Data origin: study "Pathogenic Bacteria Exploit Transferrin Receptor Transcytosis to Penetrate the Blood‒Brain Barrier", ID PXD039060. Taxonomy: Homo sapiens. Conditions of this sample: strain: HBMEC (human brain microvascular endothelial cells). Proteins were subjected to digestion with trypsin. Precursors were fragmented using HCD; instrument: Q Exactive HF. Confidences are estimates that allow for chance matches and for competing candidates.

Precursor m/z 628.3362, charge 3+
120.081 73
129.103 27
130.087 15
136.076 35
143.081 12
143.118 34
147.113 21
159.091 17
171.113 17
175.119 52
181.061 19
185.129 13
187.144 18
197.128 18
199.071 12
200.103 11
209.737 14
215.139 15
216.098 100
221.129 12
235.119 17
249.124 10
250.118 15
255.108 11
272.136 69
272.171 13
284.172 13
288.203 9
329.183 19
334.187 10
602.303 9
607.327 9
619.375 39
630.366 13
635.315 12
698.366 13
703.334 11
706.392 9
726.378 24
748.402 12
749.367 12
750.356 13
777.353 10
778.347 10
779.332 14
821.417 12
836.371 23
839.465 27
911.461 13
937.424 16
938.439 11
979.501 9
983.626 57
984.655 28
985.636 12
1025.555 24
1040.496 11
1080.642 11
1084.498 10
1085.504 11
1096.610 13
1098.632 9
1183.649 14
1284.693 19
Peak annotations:
147.113	y1
284.172	y2
726.378	y6
839.465	y7
1025.555	y9
1096.610	y10
1183.649	y11
1284.693	y12
216.098	b2
329.183	b3
129.103	y1-18
130.087	y1-17
698.366	y13-17^2+
199.071	b2-17
Proposed sequence: SQIAAQTSASVLAEELHK
Confidence in the match: 0.99
Molecular formula: C80H135N23O29; Monoisotopic mass: 1881.9796 Da; Precursor mass error: +3.8 ppm; Matched intensity: 27%; From protein: Kinectin (KTN1, Q86UP2); Organism: Homo sapiens; Precursor neutral mass: 1881.987 Da